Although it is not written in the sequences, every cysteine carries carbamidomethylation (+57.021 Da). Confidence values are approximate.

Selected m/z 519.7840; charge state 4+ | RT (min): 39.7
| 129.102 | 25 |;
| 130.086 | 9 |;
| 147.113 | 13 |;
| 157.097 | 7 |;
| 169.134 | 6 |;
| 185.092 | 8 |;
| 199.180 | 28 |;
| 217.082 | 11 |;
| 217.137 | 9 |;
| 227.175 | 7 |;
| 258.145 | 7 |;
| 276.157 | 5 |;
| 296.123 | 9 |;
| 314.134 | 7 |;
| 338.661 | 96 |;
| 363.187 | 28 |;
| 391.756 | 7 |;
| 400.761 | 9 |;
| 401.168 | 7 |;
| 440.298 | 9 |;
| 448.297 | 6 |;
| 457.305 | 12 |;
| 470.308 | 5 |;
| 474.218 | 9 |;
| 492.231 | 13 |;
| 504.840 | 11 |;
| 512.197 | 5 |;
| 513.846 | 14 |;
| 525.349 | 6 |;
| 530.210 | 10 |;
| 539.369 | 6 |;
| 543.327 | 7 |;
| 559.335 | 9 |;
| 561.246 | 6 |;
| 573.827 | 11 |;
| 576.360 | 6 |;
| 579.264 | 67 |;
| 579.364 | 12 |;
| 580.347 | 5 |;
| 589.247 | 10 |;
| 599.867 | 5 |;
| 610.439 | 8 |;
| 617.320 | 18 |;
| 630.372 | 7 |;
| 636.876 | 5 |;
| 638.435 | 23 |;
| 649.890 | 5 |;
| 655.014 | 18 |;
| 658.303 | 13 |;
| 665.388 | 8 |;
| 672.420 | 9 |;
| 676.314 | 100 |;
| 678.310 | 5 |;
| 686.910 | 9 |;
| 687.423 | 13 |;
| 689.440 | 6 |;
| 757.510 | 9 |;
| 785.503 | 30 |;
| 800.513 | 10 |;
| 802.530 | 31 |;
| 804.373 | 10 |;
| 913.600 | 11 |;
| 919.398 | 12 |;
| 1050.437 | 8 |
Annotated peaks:
  147.113 y1 +K
  276.157 y2 +E
  363.187 y3 +S
  492.231 y4 +E
  579.264 y5 +S
  676.314 y6 +P
  338.661 y6^2
  804.373 y8 +GA
  919.398 y9 +D
  1050.437 y10 +M
  617.320 y17^3
  655.014 y18^3 +L
  227.175 b2 +LL
  440.298 b4 +GR
  539.369 b5 +V
  638.435 b6 +V
  785.503 b7 +F
  913.600 b8 +K
  457.305 b8^2
  513.846 b9^2 +L
  579.364 b10^2 +M
  636.876 b11^2 +D
  665.388 b12^2 +G
  129.102 y1-H2O
  130.086 y1-NH3
  258.145 y2-H2O
  474.218 y4-H2O
  561.246 y5-H2O
  658.303 y6-H2O
  448.297 b8-H2O^2
  504.840 b9-H2O^2
  199.180 a2
  610.439 a6
  757.510 a7
  157.097 int. PS-CO
  185.092 int. PS
  217.082 int. SE
  296.123 int. PSE-H2O
  314.134 int. PSE
  401.168 int. PSES
  530.210 int. PSESE
Best hit: LLGRVVFKLMDGAPSESEK, probability 99%
Modified residues: none; Formula: C92H154N24O28S; Theoretical neutral mass: 2075.1085 Da; Explained intensity: 78%; Bond coverage: 17 of 18; Species: Homo sapiens; Measured neutral mass: 2075.107 Da; Stretches of unproven order: G3-R4

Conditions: Sample species: Homo sapiens. Proteins were digested with trypsin. The data were collected using HCD fragmentation.